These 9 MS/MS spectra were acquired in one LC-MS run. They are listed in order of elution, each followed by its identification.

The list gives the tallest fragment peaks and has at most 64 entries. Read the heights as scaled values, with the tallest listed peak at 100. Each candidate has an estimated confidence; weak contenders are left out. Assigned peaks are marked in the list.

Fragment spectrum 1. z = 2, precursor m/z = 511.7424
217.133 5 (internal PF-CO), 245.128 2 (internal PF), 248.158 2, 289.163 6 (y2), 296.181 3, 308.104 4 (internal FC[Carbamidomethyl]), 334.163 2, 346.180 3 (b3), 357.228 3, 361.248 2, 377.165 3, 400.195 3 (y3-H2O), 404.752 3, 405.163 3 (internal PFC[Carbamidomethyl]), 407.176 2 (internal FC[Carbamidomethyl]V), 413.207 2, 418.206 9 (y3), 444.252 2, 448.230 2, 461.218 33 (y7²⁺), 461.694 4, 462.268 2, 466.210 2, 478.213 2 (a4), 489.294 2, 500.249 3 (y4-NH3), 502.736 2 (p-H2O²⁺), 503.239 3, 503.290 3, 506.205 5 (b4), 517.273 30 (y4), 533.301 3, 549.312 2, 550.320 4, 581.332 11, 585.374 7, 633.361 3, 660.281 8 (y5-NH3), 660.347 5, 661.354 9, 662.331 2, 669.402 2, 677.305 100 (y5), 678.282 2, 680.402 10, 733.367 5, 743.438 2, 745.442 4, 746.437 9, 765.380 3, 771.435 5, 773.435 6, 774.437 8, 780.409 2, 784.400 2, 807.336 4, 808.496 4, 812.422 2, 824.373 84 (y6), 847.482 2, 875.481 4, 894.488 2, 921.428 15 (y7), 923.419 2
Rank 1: TPFC[Carbamidomethyl]VENR (0.99)
Observed mass: 1021.470 Da; Residues the ladder does not order: N7-R8

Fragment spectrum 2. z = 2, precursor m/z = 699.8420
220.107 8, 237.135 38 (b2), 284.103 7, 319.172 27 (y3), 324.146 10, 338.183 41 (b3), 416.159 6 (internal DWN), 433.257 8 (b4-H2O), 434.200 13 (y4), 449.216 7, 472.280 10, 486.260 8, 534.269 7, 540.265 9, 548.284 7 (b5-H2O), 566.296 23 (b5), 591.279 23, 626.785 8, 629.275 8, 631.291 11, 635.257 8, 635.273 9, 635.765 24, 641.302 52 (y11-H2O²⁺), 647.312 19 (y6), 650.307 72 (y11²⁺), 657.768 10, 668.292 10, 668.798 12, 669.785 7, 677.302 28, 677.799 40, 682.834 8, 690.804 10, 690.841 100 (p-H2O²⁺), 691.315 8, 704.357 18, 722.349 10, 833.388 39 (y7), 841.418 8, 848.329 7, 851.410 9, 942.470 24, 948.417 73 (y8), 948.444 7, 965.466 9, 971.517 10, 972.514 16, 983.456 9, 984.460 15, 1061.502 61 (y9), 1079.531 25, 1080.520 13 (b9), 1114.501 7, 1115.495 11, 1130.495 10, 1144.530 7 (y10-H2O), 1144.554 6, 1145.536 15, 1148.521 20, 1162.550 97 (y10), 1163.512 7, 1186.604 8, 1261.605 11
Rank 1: VHTIDWNVDGSR (0.99)
Observed mass: 1397.669 Da; Residues the ladder does not order: N7-V8, G10-R12

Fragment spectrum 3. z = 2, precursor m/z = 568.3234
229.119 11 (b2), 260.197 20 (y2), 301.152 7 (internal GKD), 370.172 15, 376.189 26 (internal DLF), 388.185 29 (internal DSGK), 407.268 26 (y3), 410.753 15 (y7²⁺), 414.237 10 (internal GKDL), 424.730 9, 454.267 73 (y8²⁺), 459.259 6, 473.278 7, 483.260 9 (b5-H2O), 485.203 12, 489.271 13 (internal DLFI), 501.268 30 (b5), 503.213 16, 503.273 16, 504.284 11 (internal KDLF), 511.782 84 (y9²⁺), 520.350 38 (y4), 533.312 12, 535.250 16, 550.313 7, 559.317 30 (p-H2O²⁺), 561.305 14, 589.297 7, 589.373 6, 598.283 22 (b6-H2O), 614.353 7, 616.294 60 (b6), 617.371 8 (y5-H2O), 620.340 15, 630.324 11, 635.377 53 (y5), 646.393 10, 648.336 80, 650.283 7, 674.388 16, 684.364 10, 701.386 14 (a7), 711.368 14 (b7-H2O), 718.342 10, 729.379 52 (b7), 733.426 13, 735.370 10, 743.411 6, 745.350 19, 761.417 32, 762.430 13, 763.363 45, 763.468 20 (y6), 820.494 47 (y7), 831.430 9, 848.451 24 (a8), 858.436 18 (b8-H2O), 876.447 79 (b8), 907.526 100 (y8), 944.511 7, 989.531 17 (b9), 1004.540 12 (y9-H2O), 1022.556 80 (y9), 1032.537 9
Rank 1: LDSGKDLFIK (0.99)
Observed mass: 1134.632 Da; Residues the ladder does not order: none

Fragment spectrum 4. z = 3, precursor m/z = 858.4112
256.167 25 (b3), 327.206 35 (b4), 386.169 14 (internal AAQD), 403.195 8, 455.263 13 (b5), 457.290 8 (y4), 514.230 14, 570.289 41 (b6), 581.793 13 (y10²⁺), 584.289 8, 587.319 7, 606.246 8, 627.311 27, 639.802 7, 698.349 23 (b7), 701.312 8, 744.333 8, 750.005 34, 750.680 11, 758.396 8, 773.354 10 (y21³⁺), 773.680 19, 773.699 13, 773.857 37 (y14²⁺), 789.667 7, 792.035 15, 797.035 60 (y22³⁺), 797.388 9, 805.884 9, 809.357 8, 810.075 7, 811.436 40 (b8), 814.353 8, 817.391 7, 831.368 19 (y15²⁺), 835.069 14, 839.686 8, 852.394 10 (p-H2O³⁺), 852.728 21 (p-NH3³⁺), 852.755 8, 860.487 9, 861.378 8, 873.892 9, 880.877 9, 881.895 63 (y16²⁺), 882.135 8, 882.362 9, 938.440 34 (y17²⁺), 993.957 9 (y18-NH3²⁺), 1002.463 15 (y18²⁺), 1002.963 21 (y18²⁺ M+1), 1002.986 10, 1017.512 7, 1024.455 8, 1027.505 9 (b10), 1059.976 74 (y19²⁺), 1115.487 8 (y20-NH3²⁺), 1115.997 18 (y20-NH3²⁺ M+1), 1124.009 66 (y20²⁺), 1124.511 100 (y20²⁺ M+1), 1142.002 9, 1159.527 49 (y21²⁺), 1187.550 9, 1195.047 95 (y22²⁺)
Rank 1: AIAAQDQITDGPDDQGNMFQRPGK (0.90)
Observed mass: 2572.212 Da; Residues the ladder does not order: A1-I2, G11-D14, Q15-Q20, R21-K24

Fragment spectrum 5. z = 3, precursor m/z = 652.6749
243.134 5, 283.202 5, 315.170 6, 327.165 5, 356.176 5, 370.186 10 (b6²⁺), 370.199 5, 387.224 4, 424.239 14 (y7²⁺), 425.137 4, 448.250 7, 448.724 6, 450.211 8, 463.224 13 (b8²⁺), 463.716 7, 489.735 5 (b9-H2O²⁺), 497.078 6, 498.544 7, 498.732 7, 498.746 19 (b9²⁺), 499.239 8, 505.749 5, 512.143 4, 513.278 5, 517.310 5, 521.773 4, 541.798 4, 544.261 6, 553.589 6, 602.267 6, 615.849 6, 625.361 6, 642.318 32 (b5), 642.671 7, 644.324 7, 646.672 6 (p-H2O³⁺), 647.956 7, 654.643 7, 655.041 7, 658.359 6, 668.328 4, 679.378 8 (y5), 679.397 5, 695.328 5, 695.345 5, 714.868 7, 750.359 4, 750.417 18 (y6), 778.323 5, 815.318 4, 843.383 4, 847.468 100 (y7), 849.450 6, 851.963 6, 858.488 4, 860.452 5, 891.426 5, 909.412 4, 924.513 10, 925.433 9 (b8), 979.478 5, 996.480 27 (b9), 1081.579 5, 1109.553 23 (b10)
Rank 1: QREEVPEGALPAYLLDR (0.90)
Observed mass: 1955.003 Da; Residues the ladder does not order: Q1-V5, E7-G8, Y13-R17

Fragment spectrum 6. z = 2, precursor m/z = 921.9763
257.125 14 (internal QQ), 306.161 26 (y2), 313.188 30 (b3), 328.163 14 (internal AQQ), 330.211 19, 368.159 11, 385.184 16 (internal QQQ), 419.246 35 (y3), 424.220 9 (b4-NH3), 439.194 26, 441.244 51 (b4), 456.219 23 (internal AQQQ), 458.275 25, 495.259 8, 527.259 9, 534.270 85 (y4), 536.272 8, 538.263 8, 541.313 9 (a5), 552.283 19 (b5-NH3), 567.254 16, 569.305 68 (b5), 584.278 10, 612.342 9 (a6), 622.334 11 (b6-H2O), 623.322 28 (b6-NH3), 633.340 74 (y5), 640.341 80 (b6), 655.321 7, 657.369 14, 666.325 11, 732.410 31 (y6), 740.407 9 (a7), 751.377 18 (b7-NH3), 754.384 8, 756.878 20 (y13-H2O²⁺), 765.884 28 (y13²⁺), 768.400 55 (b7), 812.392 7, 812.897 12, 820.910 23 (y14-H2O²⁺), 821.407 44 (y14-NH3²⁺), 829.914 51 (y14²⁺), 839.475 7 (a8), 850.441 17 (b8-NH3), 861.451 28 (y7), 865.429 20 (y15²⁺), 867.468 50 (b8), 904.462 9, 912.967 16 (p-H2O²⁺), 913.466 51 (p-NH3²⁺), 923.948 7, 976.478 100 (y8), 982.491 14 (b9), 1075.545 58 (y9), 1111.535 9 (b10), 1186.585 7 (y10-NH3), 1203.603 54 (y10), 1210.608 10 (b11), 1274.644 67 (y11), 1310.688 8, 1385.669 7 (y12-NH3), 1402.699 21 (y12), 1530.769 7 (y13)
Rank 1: LAQQQAQVDEVVDIMR (0.99)
Observed mass: 1841.938 Da; Residues the ladder does not order: M15-R16

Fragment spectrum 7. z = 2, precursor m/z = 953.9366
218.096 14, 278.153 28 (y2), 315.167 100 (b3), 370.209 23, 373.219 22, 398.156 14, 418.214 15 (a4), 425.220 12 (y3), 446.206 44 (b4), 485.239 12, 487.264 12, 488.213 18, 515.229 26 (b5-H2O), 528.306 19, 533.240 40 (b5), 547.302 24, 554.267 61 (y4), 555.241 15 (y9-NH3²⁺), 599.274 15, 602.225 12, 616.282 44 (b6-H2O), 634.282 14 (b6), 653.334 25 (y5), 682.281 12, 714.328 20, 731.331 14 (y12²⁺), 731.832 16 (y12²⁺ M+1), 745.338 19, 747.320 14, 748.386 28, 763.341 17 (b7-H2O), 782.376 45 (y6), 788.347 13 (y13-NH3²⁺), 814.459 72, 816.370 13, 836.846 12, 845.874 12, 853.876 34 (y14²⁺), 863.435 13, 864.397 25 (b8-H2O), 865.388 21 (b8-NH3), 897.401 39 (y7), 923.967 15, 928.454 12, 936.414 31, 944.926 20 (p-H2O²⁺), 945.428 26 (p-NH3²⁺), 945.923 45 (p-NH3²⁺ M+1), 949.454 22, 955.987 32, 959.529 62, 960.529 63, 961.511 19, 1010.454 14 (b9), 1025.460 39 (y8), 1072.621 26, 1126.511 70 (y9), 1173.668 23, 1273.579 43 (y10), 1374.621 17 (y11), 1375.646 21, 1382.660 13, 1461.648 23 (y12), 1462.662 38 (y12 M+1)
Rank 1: SINMSTFTQDEVEFMK (0.99)
Observed mass: 1905.859 Da; Residues the ladder does not order: S1-I2, M15-K16

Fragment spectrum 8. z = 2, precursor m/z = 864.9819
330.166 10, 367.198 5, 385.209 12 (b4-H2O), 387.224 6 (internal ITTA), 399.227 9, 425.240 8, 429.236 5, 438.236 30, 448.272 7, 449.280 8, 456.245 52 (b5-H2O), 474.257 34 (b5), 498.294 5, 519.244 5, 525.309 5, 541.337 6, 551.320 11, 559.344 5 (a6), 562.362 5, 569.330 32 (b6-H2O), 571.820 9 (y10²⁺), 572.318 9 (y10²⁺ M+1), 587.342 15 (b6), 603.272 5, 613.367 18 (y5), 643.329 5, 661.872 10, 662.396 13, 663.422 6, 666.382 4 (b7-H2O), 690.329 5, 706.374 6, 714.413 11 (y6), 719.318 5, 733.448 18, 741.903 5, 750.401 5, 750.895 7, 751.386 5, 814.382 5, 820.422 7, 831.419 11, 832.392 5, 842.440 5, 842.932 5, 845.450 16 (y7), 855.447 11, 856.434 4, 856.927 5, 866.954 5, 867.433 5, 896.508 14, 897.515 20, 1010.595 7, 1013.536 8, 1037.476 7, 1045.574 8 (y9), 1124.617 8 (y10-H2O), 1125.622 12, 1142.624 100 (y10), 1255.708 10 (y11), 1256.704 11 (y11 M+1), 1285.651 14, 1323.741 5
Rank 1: SITTALPSLMTPLIDR (0.90)
Observed mass: 1727.949 Da; Residues the ladder does not order: S1-A5, S8-L9, P12-R16

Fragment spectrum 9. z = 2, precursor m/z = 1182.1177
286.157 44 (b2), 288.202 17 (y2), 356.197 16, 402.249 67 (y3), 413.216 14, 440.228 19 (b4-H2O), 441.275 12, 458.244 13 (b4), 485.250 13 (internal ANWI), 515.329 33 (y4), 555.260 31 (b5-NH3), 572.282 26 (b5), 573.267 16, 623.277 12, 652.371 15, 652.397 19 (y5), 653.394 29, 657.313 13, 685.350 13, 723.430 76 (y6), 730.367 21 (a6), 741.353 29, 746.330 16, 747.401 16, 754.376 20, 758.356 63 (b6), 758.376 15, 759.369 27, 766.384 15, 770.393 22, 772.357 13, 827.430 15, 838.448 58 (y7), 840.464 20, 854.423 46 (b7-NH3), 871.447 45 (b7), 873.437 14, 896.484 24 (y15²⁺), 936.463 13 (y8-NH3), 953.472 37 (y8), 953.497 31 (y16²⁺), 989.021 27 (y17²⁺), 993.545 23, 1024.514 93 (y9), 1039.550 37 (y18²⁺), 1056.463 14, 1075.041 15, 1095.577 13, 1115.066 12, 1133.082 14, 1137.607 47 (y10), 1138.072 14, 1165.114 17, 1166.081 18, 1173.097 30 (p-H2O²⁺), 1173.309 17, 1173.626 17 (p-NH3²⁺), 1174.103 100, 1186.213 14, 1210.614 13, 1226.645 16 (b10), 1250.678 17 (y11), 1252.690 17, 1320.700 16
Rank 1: VWTANWINQLLADDAHLNLR (0.99)
Observed mass: 2362.221 Da; Residues the ladder does not order: V1-W2, N8-Q9, L19-R20

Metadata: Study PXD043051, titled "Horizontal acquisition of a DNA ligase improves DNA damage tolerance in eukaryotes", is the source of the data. Species of origin: Adineta vaga. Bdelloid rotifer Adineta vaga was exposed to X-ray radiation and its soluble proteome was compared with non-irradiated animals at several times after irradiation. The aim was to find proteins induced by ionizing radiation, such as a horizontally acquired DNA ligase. Digestion enzyme: trypsin. Instrument = timsTOF Pro.